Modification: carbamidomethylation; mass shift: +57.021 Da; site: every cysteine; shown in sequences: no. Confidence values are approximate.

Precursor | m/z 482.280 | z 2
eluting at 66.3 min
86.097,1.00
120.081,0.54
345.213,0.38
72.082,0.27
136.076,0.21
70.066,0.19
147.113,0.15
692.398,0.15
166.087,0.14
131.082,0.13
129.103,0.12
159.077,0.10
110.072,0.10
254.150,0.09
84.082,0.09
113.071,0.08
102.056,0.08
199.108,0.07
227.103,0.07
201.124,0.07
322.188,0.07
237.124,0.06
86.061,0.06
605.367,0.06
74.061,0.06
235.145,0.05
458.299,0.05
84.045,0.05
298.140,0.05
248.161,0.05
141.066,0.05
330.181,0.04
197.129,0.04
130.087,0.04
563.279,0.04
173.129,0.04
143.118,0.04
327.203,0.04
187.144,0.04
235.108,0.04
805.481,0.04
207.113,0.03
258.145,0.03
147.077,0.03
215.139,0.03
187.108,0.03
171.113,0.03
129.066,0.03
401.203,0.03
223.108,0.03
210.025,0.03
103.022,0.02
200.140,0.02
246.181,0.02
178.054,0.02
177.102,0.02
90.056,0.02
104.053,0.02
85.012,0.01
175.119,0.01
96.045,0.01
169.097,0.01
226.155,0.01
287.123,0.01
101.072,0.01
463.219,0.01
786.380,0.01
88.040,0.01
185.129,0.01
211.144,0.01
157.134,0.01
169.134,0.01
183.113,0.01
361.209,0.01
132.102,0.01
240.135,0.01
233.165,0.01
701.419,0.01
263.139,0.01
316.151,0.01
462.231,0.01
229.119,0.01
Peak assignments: y1 +K at 147.113, y2 +T at 248.161, y3 +P at 345.213, y4 +L at 458.299, y5 +F at 605.367, y6 +S at 692.398, y7 +L at 805.481, b2 +GT at 159.077, y1-H2O at 129.103, y1-NH3 at 130.087, y3-H2O at 327.203, b2-H2O at 141.066, b3-H2O at 254.150, a2 at 131.082, PT-CO internal at 171.113, LS-CO internal at 173.129, LS-H2O internal at 183.113, TL-CO internal at 187.144, TL-H2O internal at 197.129, PT internal at 199.108, LS internal at 201.124, SF-CO internal at 207.113, LP internal at 211.144, TL internal at 215.139, SF internal at 235.108, P immonium at 70.066, T immonium at 74.061, K-NH3 immonium at 84.082, L/I immonium at 86.097, F immonium at 120.081
Peptide candidates:
* GTLSFLPTK - 0.99
Modifications: none
Molecular formula: C45H74N10O13
Theoretical neutral mass: 962.5437 Da
Cleavages seen: 7 of 8
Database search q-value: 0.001
Measured neutral mass: 962.545 Da

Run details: Enzymatic digestion was performed using trypsin. Tandem mass spectra were obtained on Q Exactive.